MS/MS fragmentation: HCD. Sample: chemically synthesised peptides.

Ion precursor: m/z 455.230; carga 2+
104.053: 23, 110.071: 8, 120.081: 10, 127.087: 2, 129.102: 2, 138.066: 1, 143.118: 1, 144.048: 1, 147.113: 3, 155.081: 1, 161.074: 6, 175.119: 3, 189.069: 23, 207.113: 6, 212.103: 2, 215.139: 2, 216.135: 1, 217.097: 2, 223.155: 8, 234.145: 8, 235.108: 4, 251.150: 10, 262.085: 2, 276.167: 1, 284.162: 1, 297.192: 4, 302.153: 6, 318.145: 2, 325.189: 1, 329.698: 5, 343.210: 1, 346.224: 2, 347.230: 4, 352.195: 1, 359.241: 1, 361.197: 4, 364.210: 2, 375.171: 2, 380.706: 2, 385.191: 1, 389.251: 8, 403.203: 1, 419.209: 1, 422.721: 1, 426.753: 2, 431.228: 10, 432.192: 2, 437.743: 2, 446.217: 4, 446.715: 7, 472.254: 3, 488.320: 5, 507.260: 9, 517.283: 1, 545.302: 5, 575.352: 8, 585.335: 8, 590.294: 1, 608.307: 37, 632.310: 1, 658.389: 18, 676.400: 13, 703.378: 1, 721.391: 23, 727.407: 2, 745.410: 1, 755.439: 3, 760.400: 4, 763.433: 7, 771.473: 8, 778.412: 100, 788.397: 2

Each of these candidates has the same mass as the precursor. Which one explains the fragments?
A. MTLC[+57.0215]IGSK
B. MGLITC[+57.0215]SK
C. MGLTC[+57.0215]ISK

Candidate C. b and y ions with a match: 3 for A, 8 for B and 11 for C.

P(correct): 99%
Fragment assignments: 104.053 -> Imm-M; 129.102 -> y1-H2O; 147.113 -> y1; 161.074 -> a2; 189.069 -> b2; 215.139 -> LT internal; 216.135 -> y2-H2O; 234.145 -> y2; 262.085 -> TC[+57.0215] internal; 302.153 -> b3; 347.230 -> y3; 352.195 -> y6-H2O++; 361.197 -> y6++; 375.171 -> LTC[+57.0215] internal; 380.706 -> y7-H2O++; 385.191 -> b4-H2O; 403.203 -> b4; 432.192 -> GLTC[+57.0215] internal; 446.715 -> precursor-NH3++; 507.260 -> y4; 590.294 -> y5-H2O; 608.307 -> y5; 703.378 -> y6-H2O; 721.391 -> y6; 760.400 -> y7-H2O; 778.412 -> y7
Apparently also in the isolation window: FSTSVLTR [z=2] - 175.119 -> y1; 235.108 -> b2; 276.167 -> y2; 389.251 -> y3; 488.320 -> y4; 575.352 -> y5; 676.400 -> y6; 763.433 -> y7